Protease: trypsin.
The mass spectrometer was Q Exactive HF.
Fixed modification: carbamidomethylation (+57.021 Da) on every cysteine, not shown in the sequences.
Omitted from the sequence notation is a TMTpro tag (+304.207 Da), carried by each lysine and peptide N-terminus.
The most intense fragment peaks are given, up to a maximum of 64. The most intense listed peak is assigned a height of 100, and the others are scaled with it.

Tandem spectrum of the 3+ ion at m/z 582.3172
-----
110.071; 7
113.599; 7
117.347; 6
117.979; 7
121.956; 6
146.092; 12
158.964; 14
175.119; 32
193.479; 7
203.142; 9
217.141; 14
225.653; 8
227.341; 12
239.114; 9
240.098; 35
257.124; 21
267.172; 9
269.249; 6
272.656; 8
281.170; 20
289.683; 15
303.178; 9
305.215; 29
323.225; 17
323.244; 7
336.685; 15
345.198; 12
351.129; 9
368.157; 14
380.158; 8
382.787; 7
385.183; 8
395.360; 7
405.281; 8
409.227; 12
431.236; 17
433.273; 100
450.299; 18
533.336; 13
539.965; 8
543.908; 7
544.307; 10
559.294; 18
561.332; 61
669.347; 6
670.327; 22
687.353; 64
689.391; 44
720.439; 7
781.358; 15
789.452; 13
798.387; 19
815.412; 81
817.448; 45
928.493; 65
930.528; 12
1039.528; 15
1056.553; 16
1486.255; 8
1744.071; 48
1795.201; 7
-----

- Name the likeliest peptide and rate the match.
  1. QQQQLQQQQQR - 0.99

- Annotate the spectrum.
  y1 175.12, y2 303.18, y3 431.24, y4 559.29, y5 687.35, y6 815.41, y7 928.49, y8 1056.55, b1 433.27, b2 561.33, b3 689.39, b4 817.45, b5 930.53, y5-NH3 670.33, y6-NH3 798.39, y8-NH3 1039.53, b2-NH3 544.31, a1 405.28, a2 533.34, a4 789.45, internal QQ 257.12, internal QQQ 385.18, intact tag 305.22

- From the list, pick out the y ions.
  y1, y2, y3, y4, y5, y6, y7 and y8.

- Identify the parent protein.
  Misshapen-like kinase 1 (Mink1, F1LP90), residues 371 to 381.

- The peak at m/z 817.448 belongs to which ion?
  Peak m/z 817.448 -> b4: the first 4 residues (QQQQ), charge 1+.

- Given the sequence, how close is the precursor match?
  The m/z calculates to 582.3173, so the error is -0.2 ppm.